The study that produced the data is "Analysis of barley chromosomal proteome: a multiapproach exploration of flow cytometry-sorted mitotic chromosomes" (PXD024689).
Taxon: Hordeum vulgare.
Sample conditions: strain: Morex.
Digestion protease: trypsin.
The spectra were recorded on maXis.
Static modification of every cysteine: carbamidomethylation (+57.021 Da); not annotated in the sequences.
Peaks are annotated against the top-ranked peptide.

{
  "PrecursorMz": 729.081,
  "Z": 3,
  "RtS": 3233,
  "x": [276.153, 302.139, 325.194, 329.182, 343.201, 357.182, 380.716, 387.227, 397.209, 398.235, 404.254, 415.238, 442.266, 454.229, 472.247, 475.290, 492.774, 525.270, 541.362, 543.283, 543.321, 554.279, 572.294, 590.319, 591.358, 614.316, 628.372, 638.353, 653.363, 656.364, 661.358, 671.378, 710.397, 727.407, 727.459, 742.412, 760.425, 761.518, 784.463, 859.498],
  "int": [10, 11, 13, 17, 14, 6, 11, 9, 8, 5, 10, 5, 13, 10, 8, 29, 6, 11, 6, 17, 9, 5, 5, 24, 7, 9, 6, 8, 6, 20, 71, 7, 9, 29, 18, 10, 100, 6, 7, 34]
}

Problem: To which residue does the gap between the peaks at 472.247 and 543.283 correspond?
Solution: Peak-to-peak difference 71.036; matches alanine (A), residue mass 71.037.

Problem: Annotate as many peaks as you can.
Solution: 276.153 (y2+); 404.254 (y3+); 475.290 (y4+); 590.319 (y5+); 661.358 (y6+); 760.425 (y7+); 380.716 (y7++); 859.498 (y8+); 343.201 (b3+); 472.247 (b4+); 543.283 (b5+); 656.364 (b6+); 784.463 (b7+); 492.774 (b9++); 387.227 (y3-NH3+); 742.412 (y7-H2O+); 325.194 (b3-H2O+); 454.229 (b4-H2O+); 525.270 (b5-H2O+); 638.353 (b6-H2O+); 628.372 (a6+); 302.139 (int. TEA); 329.182 (int. KEA); 357.182 (int. VADA)

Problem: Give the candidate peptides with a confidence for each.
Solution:
1) LQTEALKEAITQVVADAKEK (very strong)